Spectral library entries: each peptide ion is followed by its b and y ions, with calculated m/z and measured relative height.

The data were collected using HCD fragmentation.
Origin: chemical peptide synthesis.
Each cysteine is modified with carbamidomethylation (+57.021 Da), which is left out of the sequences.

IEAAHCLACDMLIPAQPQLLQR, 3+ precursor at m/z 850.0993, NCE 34
mz:175.119 int:212 [y1]
mz:243.134 int:135 [b2]
mz:303.178 int:35 [y2]
mz:314.171 int:22 [b3]
mz:377.732 int:25 [y6++]
mz:416.262 int:36 [y3]
mz:433.713 int:24 [b8++]
mz:522.267 int:43 [b5]
mz:525.806 int:59 [y9++]
mz:529.346 int:25 [y4]
mz:571.242 int:200 [b10++]
mz:682.298 int:48 [b6]
mz:754.457 int:343 [y6]
mz:795.382 int:88 [b7]
mz:866.419 int:85 [b8]
mz:882.516 int:58 [y7]
mz:953.553 int:82 [y8]
mz:1050.605 int:999 [y9]
mz:1141.476 int:211 [b10]
mz:1163.690 int:61 [y10]
mz:1272.517 int:153 [b11]
mz:1385.601 int:120 [b12]
mz:1498.685 int:30 [b13]

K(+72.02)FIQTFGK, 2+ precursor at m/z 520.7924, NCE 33
mz:147.113 int:131 [y1]
mz:204.134 int:431 [y2]
mz:295.171 int:8 [b4++]
mz:348.192 int:417 [b2]
mz:351.203 int:376 [y3]
mz:452.250 int:535 [y4]
mz:461.276 int:208 [b3]
mz:580.309 int:343 [y5]
mz:589.334 int:34 [b4]
mz:690.382 int:23 [b5]
mz:693.393 int:999 [y6]
mz:840.461 int:572 [y7]

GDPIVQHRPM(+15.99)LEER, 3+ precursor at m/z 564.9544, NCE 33
mz:173.056 int:78 [b2]
mz:175.119 int:186 [y1]
mz:270.108 int:160 [b3]
mz:304.162 int:220 [y2]
mz:383.193 int:50 [b4]
mz:395.692 int:12 [y6++]
mz:433.204 int:7 [y3]
mz:452.243 int:6 [b8++]
mz:473.742 int:78 [y7++]
mz:482.261 int:28 [b5]
mz:542.272 int:254 [y8++]
mz:546.288 int:25 [y4]
mz:606.301 int:394 [y9++]
mz:610.320 int:13 [b6]
mz:655.835 int:999 [y10++]
mz:712.377 int:355 [y11++]
mz:747.378 int:6 [b7]
mz:760.904 int:246 [y12++]
mz:790.376 int:56 [y6]